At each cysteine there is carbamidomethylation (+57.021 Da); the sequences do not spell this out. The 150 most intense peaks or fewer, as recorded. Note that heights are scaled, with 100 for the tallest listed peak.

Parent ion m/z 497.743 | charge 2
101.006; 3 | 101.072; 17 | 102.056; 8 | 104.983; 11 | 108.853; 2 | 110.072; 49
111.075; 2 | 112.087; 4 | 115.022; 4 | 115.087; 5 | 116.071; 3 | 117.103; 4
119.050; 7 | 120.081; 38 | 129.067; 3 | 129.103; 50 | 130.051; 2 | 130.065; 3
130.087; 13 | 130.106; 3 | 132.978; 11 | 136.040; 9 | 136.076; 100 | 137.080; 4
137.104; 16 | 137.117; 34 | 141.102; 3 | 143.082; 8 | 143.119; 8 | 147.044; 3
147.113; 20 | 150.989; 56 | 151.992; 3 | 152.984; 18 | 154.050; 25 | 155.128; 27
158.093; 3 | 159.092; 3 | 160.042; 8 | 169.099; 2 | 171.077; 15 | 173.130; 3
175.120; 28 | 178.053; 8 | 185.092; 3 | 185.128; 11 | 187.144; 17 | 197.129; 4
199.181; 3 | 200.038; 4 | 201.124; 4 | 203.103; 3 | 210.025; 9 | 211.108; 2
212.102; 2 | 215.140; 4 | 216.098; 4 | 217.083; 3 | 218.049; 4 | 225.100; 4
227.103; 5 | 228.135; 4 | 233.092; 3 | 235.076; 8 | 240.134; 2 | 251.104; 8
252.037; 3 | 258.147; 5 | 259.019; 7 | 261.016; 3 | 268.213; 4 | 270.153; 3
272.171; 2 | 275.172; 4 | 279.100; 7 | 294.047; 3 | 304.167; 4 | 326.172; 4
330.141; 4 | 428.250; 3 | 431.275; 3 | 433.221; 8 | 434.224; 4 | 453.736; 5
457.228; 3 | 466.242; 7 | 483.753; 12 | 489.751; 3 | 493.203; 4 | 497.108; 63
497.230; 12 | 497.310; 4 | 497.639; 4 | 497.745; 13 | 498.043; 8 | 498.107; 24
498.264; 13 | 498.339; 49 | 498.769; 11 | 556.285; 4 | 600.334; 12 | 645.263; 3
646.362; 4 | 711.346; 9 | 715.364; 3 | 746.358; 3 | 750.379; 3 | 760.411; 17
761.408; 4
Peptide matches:
* SM(+15.99)NSQYLK(+8.01) | weak
Peak assignments: 101.072 immonium Q, 136.076 immonium Y, 137.080 immonium Y iso1, 137.117 y1-H2O, 155.128 y1, 171.077 b2-CH4SO, 235.076 b2, 268.213 y2, 431.275 y3, 497.745 prec^2, 646.362 y5, 760.411 y6, 761.408 y6 iso1

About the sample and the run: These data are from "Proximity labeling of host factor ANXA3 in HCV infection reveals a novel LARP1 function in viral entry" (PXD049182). Sample conditions: organism: Homo sapiens; hepatitis C virus; strain: Huh7.5; material: cell lysate streptavidin pull-down; extract: biotinylated proteins, streptavidin enrichment, in-gel trypsin digest. Enzyme used for proteolysis: trypsin. Instrument and fragmentation method: Q Exactive, HCD.